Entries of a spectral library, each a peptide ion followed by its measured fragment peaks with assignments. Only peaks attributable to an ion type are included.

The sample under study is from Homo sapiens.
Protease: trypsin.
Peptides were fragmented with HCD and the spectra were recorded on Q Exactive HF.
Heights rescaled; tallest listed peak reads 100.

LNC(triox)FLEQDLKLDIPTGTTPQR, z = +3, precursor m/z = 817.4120
peak_mz=120.081 abundance=8 ann=imm(F)
peak_mz=171.113 abundance=7 ann=int. PT-CO
peak_mz=175.119 abundance=7 ann=y1
peak_mz=199.108 abundance=5 ann=int. PT
peak_mz=228.134 abundance=9 ann=b2
peak_mz=242.186 abundance=4 ann=int. LK
peak_mz=244.093 abundance=3 ann=int. QD
peak_mz=357.176 abundance=4 ann=int. QDL
peak_mz=357.213 abundance=5 ann=int. DLK
peak_mz=379.128 abundance=15 ann=b3
peak_mz=383.203 abundance=6 ann=y3-NH3
peak_mz=400.229 abundance=9 ann=y3
peak_mz=420.222 abundance=4 ann=y8-H2O++
peak_mz=429.228 abundance=22 ann=y8++
peak_mz=470.300 abundance=9 ann=int. DLKL
peak_mz=486.219 abundance=6 ann=int. LEQD
peak_mz=498.201 abundance=15 ann=a4
peak_mz=526.197 abundance=16 ann=b4
peak_mz=602.323 abundance=5 ann=y5
peak_mz=659.345 abundance=23 ann=y6
peak_mz=760.393 abundance=25 ann=y7
peak_mz=839.434 abundance=9 ann=y8-H2O
peak_mz=840.423 abundance=8 ann=y8-NH3
peak_mz=857.446 abundance=100 ann=y8
peak_mz=963.017 abundance=5 ann=y17++
peak_mz=963.520 abundance=7 ann=y17++ iso1
peak_mz=970.530 abundance=14 ann=y9
peak_mz=1085.555 abundance=13 ann=y10
peak_mz=1198.645 abundance=15 ann=y11
Certainty: probable, 90%

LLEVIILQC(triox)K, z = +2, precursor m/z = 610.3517
peak_mz=129.102 abundance=11 ann=y1-H2O
peak_mz=147.113 abundance=12 ann=y1
peak_mz=199.181 abundance=61 ann=a2
peak_mz=215.137 abundance=7 ann=int. LE-CO
peak_mz=227.175 abundance=56 ann=b2
peak_mz=243.133 abundance=7 ann=int. LE
peak_mz=298.107 abundance=37 ann=y2
peak_mz=326.242 abundance=8 ann=int. VII
peak_mz=342.204 abundance=12 ann=int. LEV
peak_mz=355.232 abundance=8 ann=int. ILQ
peak_mz=356.219 abundance=14 ann=b3
peak_mz=408.156 abundance=16 ann=y3-H2O
peak_mz=409.140 abundance=40 ann=y3-NH3
peak_mz=426.162 abundance=12 ann=y3
peak_mz=455.285 abundance=27 ann=b4
peak_mz=539.248 abundance=100 ann=y4
peak_mz=652.332 abundance=42 ann=y5
Certainty: probable, 90%